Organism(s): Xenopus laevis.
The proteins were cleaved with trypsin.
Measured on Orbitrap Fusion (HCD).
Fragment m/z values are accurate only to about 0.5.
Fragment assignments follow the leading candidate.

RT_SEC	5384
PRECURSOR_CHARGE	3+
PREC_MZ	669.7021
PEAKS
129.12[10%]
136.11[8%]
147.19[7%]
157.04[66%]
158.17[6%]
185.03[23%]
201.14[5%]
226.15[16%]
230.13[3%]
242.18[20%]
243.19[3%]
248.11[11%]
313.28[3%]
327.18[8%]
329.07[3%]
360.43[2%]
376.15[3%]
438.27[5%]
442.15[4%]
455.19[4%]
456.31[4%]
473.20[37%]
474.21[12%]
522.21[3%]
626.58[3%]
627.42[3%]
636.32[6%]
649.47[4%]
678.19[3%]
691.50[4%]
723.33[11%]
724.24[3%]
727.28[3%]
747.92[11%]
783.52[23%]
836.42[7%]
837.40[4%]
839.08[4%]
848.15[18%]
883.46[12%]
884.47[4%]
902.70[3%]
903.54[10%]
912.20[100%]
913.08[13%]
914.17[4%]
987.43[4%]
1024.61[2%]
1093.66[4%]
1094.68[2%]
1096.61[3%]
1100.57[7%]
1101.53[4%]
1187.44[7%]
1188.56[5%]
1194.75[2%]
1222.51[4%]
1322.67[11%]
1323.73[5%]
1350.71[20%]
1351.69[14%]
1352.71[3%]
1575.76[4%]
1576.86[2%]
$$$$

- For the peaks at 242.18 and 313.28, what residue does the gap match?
  The match is alanine (A): gap 71.10, residue mass 71.04.

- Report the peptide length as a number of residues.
  The peptide has 18 residues.

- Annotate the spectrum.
  912.20 (y16++); 157.04 (a2+); 473.20 (y4+); 783.52 (y13++); 185.03 (b2+); 242.18 (b3+); 848.15 (y14++); 883.46 (y15++); 474.21 (y4+ isotope); 248.11 (y2+); 747.92 (y12++); 723.33 (y6+); 129.12 (y1-H2O+); 136.11 (immonium Y); 836.42 (y7+); 147.19 (y1+); 636.32 (y5+); 839.08 (y14-H2O++); 691.50 (y11++); 837.40 (y7+ isotope); 455.19 (y4-H2O+); 442.15 (b5+); 724.24 (y6+ isotope); 230.13 (y2-H2O+); 376.15 (y3+); 1096.61 (y9+); 313.28 (b4+); 1024.61 (b10+)

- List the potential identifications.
  - ALGAEALERLFLSYPQTK, 85%
- AIGAEALERLFLSYPQTK, 15%

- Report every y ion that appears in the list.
  y1, y2, y3, y4, y5, y6, y7, y9, y11, y12, y13, y14, y15 and y16.

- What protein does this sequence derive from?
  Alpha globin larval-5 L homeolog (hba-l5.L, Q6GPP8), residues 24 to 41; number of other genes with the same peptide: 5.